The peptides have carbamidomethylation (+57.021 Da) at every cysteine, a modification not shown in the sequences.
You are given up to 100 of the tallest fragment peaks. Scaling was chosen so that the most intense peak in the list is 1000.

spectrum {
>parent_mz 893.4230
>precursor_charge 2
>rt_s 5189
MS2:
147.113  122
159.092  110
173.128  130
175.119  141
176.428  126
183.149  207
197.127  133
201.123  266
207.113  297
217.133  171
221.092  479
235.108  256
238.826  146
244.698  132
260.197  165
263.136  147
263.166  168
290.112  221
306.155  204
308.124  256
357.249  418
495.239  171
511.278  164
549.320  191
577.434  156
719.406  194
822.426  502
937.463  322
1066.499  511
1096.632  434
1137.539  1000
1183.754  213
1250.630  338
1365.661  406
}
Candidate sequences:
- YGSLDLAEDAFAQVMR (confidence 0.99)
Modified residues: none; Calculated monoisotopic mass: 1784.8403 Da; Mass error: -5.0 ppm; Explained intensity: 54%; Bonds covered: 10 of 15; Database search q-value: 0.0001; Order taken from the database: Y1-G2, A10-V14
Marked peaks:
* 175.119 = y1
* 306.155 = y2
* 822.426 = y7
* 937.463 = y8
* 1066.499 = y9
* 1137.539 = y10
* 1250.630 = y11
* 1365.661 = y12
* 221.092 = b2
* 308.124 = b3
* 290.112 = b3-H2O
* 173.128 = internal SL-CO
* 201.123 = internal SL

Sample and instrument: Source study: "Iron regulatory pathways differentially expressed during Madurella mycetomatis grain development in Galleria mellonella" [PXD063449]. Source species: Madurella mycetomatis. Madurella mycetomatis grain formation was studied in a Galleria mellonella larval infection model by transcriptomics. Conditions of this sample: strain: MM55; material: mycelia; treatment: iron limitation; time: 7 days; medium: iron-deplete yeast nitrogen base with glucose and glutamine, pH 6.5; extract: SDS lysate, FASP tryptic digest. Protease used: trypsin. Recorded with HCD fragmentation (instrument: Q Exactive).